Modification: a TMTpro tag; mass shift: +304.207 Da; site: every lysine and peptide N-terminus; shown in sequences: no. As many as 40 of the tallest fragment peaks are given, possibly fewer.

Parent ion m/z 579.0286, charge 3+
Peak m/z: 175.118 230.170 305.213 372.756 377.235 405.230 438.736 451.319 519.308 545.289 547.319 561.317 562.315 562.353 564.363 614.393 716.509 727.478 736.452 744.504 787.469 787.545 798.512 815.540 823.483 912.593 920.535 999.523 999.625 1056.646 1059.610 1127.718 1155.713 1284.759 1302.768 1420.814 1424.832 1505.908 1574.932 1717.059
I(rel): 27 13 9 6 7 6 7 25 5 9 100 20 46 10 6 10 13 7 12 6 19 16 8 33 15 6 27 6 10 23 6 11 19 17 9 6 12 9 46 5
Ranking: {"RAVIAPSGVEK": "confident"}
Mods: only the fixed ones
Precursor mass error: -0.5 ppm
Backbone bonds with an ion: 7 of 10
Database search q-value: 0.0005
Precursor neutral mass: 1734.064 Da
Termini: one end was not made by the enzyme
Assigned peaks: 305.213: intact tag | 372.756: b4++ | 451.319: y1 | 562.353: y2-H2O | 614.393: b3-NH3 | 716.509: a4 | 727.478: b4-NH3 | 736.452: y4 | 744.504: b4 | 787.545: a5 | 798.512: b5-NH3 | 815.540: b5 | 823.483: y5 | 912.593: b6 | 920.535: y6 | 999.625: b7 | 1056.646: b8 | 1127.718: a9 | 1155.713: b9 | 1284.759: b10

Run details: The sample is from Mus musculus. Sample conditions: strain: C57BL/6J; genotype: wild type; mixed in run: ages 6, 15, 24 and 30 months. Protease for the digest: trypsin. Source instrument: Orbitrap Fusion Lumos.